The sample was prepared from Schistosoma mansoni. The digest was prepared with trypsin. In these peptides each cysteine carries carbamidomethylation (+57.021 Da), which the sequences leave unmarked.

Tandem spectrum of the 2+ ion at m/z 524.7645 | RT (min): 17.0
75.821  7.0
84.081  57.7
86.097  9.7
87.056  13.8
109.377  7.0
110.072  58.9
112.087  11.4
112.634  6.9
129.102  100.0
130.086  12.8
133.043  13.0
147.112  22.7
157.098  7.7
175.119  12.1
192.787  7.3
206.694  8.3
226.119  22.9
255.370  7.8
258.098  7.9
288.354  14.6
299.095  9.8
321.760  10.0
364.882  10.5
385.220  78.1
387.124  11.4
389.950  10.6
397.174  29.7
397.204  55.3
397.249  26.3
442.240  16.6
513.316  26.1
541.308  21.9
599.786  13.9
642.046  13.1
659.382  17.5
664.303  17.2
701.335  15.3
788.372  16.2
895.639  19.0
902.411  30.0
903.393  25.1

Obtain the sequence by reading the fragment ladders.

Since the precursor at m/z 524.7645 has charge 2+, its neutral mass is 1047.514 Da.

The b-ion series, read from the N-terminus, with a start of 1.007 (one proton):
b(n) 385.220: +384.213 = an unread stretch
b(n) 442.240: +57.020 = G
b(n) 541.308: +99.068 = V
b(n) 701.335: +160.027 = C(+57.02)
b(n) 788.372: +87.037 = S
b(n) 902.411: +114.039 = N
From the end of the b ladder to the whole peptide (MH+, less water): 128.10 = K

Sequence with mass gaps: {384.213}GVCSNK.

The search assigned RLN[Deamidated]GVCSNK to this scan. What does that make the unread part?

384.213 = RLN[Deamidated] (calculated 384.212)
Calculated mass 1047.513 Da; observed 1047.514 Da.

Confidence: very strong
Identified fragments: Imm-K-NH3 84.08, Imm-L/I 86.10, Imm-N 87.06, Imm-R-NH3 112.09, y1-H2O 129.10, y1-NH3 130.09, Imm-C(cam) 133.04, y1 147.11, b3 385.22, b4 442.24, a5 513.32, b5 541.31, y6 664.30, b6 701.34, b7 788.37, b8 902.41